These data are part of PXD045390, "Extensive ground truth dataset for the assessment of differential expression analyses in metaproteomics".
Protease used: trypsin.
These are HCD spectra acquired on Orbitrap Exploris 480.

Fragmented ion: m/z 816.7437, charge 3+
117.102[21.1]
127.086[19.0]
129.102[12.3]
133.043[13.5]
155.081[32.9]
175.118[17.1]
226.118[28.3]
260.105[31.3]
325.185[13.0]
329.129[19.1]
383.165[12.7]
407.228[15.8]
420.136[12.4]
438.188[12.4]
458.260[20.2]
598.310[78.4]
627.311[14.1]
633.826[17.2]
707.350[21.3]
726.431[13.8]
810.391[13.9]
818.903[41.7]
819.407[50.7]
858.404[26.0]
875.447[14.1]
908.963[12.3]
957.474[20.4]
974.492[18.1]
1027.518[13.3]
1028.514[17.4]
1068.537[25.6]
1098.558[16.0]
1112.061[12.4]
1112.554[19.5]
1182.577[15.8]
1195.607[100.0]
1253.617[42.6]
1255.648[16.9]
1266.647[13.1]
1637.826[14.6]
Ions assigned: {"y1": 175.118, "y5": 726.431, "y8": 1027.518, "y9": 1098.558, "y10": 1195.607, "y10++": 598.310, "y11": 1266.647, "y11++": 633.826, "y19++": 1112.061, "b2": 155.081, "b3": 226.118, "b8": 858.404, "b10": 1068.537, "b11": 1182.577, "b12": 1253.617, "b12++": 627.311, "a2": 127.086, "int(PLN)": 325.185, "y19++ 13C": 1112.554}
Peptide candidates:
* GPAPDKYEPLNAPADADKIFYR, 90%
Modifications: none | Theoretical neutral mass: 2447.2121 Da | Cleavages seen: 10 of 21 | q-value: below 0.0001 | Measured neutral mass: 2447.209 Da | Order not shown by the fragments: G1-P2, P4-E8, P9-L10, D15-D17, K18-Y21